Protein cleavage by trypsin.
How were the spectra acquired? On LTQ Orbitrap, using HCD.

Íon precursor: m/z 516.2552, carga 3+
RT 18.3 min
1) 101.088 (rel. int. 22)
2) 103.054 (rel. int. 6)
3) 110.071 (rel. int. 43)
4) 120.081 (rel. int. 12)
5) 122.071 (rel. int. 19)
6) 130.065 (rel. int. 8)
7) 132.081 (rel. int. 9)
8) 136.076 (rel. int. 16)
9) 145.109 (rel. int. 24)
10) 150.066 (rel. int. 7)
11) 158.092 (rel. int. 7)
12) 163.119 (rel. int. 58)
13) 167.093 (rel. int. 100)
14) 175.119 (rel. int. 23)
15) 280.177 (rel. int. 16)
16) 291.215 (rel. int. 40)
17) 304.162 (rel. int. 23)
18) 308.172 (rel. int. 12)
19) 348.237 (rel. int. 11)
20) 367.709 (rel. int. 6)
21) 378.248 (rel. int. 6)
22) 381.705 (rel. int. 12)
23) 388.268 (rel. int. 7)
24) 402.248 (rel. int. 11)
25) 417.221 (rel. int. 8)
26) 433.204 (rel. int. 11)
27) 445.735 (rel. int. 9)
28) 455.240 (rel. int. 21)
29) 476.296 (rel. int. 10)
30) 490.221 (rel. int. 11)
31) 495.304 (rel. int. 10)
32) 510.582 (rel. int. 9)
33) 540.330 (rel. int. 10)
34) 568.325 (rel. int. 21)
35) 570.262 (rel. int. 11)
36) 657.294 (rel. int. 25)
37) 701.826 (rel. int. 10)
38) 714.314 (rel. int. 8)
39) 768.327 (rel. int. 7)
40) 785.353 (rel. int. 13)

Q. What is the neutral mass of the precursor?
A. Take the m/z, subtract 1.00728, multiply what remains by 3, and you get 1545.744 Da.

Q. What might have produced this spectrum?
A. (itraq4)-YFLH(cam)QSHEER
Probability: 0.90

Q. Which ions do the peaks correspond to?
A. 110.071 (imm. H), 120.081 (imm. F), 136.076 (imm. Y), 145.109 (tag ion), 158.092 (y1-NH3), 175.119 (y1), 280.177 (a1), 304.162 (y2), 308.172 (b1), 381.705 (b4++), 433.204 (y3), 445.735 (b5++), 455.240 (b2), 490.221 (y7++), 510.582 (precursor-NH3+++), 540.330 (a3), 568.325 (b3), 570.262 (y4), 657.294 (y5), 768.327 (y6-NH3), 785.353 (y6)

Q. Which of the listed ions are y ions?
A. y1, y2, y3, y4, y5, y6 and y7.

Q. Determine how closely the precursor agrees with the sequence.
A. Theoretical m/z = 516.2555, thus error = -0.6 ppm.